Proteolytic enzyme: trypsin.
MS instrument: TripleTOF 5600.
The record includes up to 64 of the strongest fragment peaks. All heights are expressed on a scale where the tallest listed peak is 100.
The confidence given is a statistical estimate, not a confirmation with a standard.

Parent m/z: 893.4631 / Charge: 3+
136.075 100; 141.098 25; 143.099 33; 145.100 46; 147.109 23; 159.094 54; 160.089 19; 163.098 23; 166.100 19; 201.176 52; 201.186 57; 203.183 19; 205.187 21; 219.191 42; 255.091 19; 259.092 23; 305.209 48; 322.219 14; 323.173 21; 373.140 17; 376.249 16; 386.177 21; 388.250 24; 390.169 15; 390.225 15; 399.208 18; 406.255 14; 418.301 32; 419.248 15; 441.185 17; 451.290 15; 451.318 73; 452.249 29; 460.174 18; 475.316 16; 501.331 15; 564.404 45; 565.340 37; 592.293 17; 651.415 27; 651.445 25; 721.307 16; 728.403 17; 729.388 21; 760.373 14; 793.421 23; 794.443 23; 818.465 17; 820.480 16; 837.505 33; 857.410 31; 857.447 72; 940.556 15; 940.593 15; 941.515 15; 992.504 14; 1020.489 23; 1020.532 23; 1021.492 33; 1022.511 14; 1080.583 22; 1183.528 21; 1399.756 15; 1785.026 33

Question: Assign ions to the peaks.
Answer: {"136.075": "imm. Y", "159.094": "imm. W", "451.318": "y1", "452.249": "b1", "564.404": "y2", "565.340": "b2", "651.445": "y3", "728.403": "b3", "820.480": "y4-NH3", "837.505": "y4", "857.447": "b4", "992.504": "a5", "1020.489": "b5", "1080.583": "y6"}

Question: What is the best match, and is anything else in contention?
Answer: {"(itraq8)-M(ox)IYEYYASGAEDQWSLK(itraq8)": "confident"}

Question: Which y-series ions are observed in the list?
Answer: y1, y2, y3, y4 and y6.